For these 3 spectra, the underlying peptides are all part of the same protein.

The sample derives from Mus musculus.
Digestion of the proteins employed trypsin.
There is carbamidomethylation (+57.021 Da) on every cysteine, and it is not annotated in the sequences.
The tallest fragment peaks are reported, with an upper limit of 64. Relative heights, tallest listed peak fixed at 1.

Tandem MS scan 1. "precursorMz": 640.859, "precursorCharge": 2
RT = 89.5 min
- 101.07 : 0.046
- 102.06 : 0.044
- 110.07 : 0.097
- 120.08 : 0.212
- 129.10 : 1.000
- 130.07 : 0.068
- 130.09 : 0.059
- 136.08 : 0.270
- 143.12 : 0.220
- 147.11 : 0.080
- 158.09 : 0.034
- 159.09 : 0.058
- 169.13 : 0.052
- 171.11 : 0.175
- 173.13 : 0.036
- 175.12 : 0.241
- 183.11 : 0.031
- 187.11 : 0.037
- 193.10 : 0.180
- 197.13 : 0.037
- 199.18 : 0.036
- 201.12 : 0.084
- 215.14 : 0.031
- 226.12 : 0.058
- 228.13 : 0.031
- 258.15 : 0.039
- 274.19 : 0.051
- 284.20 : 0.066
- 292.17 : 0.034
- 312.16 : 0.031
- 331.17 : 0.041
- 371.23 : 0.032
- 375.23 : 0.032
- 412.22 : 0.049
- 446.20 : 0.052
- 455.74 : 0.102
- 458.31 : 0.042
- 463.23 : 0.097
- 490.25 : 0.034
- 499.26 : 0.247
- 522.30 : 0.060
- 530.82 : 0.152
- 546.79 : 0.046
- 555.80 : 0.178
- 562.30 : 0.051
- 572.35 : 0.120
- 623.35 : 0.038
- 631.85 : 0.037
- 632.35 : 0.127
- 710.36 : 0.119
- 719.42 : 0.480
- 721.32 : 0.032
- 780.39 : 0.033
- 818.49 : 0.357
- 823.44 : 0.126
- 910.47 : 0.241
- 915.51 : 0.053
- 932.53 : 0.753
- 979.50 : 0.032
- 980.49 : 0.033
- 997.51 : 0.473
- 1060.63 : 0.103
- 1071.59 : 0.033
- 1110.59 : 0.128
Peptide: GYKNVFNALVR
Est. probability: 99%
Runners-up: nothing close
Peaks accounted for:
| m/z | ion |
|---|---|
| 120.08 | imm(F) |
| 136.08 | imm(Y) |
| 158.09 | y1-NH3 |
| 175.12 | y1 |
| 193.10 | a2 |
| 274.19 | y2 |
| 284.20 | int. ALV |
| 292.17 | int. YK |
| 331.17 | b3-H2O |
| 446.20 | b4-NH3 |
| 458.31 | y4 |
| 463.23 | b4 |
| 522.30 | y9-NH3(2+) |
| 530.82 | y9(2+) |
| 562.30 | b5 |
| 572.35 | y5 |
| 631.85 | precursor-H2O(2+) |
| 632.35 | precursor-NH3(2+) |
| 719.42 | y6 |
| 818.49 | y7 |
| 932.53 | y8 |
| 1060.63 | y9 |

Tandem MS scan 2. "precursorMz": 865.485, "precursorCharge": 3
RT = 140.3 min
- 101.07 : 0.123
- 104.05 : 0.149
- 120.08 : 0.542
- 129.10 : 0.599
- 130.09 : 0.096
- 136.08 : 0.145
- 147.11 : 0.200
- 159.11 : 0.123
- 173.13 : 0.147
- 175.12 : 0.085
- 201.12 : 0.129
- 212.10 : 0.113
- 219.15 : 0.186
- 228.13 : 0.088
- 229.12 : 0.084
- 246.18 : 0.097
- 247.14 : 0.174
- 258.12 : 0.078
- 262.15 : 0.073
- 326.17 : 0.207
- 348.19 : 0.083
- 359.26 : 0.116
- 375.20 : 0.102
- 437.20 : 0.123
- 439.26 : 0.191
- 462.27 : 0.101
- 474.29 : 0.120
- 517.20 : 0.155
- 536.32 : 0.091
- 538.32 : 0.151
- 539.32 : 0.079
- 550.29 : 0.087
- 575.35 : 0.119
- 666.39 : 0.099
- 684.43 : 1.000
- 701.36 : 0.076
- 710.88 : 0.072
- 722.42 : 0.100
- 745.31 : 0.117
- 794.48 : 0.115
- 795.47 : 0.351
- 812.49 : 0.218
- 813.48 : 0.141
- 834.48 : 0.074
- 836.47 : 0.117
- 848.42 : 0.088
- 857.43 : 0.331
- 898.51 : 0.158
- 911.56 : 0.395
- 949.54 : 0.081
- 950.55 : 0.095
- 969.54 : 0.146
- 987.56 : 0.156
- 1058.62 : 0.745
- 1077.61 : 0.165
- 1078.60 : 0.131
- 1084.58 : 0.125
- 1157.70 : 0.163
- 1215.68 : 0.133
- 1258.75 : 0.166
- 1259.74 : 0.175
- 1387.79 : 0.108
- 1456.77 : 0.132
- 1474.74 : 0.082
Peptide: SVKFLFGGLAGMGATVFVQPLDLVK
Est. probability: 99%
Runners-up: nothing close
Peaks accounted for:
| m/z | ion |
|---|---|
| 101.07 | imm(Q) |
| 104.05 | imm(M) |
| 120.08 | imm(F) |
| 129.10 | y1-H2O |
| 130.09 | y1-NH3 |
| 147.11 | y1 |
| 159.11 | a2 |
| 173.13 | int. TV-CO |
| 201.12 | int. TV |
| 219.15 | int. VF-CO |
| 228.13 | int. VQ |
| 229.12 | int. LD |
| 246.18 | y2 |
| 247.14 | int. VF |
| 326.17 | int. PLD |
| 348.19 | int. TVF |
| 359.26 | y3 |
| 375.20 | int. FVQ |
| 439.26 | int. PLDL |
| 462.27 | b4 |
| 474.29 | y4 |
| 536.32 | int. KFLF |
| 538.32 | int. PLDLV |
| 539.32 | b11(2+) |
| 575.35 | b5 |
| 684.43 | y6 |
| 710.88 | b15-NH3(2+) |
| 722.42 | b6 |
| 794.48 | y7-H2O |
| 795.47 | y7-NH3 |
| 812.49 | y7 |
| 836.47 | b8 |
| 911.56 | y8 |
| 949.54 | b9 |
| 950.55 | b9 M+1 |
| 1058.62 | y9 |
| 1077.61 | b11 |
| 1157.70 | y10 |
| 1215.68 | b24-H2O(2+) |
| 1258.75 | y11 |
| 1259.74 | y11 M+1 |

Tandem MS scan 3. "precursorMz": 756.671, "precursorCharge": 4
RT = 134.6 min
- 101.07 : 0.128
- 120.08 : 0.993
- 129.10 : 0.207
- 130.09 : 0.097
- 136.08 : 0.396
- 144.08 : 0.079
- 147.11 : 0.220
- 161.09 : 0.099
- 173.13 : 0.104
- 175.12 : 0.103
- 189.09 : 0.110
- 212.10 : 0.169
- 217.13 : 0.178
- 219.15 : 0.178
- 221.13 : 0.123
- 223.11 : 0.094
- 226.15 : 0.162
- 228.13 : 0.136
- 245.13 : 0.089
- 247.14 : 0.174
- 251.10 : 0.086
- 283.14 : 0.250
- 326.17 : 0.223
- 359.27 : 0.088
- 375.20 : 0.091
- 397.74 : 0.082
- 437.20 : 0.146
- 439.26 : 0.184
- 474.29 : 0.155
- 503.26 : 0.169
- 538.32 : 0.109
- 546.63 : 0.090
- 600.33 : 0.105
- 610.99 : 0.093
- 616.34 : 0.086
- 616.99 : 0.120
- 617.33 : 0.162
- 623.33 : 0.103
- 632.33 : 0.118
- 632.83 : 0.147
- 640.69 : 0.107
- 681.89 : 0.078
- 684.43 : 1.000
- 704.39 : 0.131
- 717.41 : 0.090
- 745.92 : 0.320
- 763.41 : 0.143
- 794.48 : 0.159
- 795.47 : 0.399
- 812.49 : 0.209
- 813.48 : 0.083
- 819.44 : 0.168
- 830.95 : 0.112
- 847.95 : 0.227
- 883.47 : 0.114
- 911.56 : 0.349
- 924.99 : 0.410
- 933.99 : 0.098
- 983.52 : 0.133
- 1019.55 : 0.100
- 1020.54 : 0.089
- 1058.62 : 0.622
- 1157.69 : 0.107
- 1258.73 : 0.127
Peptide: TSPKSVKFLFGGLAGM[+15.9949]GATVFVQPLDLVK
Est. probability: 99%
Runners-up: nothing close
Peaks accounted for:
| m/z | ion |
|---|---|
| 101.07 | imm(Q) |
| 120.08 | imm(F) |
| 129.10 | y1-H2O |
| 130.09 | y1-NH3 |
| 147.11 | y1 |
| 161.09 | a2 |
| 189.09 | b2 |
| 219.15 | int. VF-CO |
| 226.15 | int. PK |
| 228.13 | int. VQ |
| 247.14 | int. VF |
| 326.17 | int. PLD |
| 359.27 | y3 |
| 375.20 | int. FVQ |
| 397.74 | y7-H2O(2+) |
| 439.26 | int. PLDL |
| 474.29 | y4 |
| 538.32 | int. PLDLV |
| 546.63 | b16(3+) |
| 600.33 | b6 |
| 616.34 | b12-H2O(2+) |
| 681.89 | b13(2+) |
| 684.43 | y6 |
| 717.41 | b14(2+) |
| 745.92 | b15(2+) |
| 794.48 | y7-H2O |
| 795.47 | y7-NH3 |
| 812.49 | y7 |
| 819.44 | b16(2+) |
| 847.95 | b17(2+) |
| 883.47 | b18(2+) |
| 911.56 | y8 |
| 924.99 | b19-H2O(2+) |
| 933.99 | b19(2+) |
| 983.52 | b20(2+) |
| 1058.62 | y9 |
| 1157.69 | y10 |
| 1258.73 | y11 |

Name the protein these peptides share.
Mitochondrial 2-oxoglutarate/malate carrier protein (Slc25a11, Q9CR62).

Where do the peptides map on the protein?
TSPKSVKFLFGGLAGMGATVFVQPLDLVK (18-46), SVKFLFGGLAGMGATVFVQPLDLVK (22-46), GYKNVFNALVR (160-170).

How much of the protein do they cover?
The coverage comes to 40 of 314 residues, or 13%.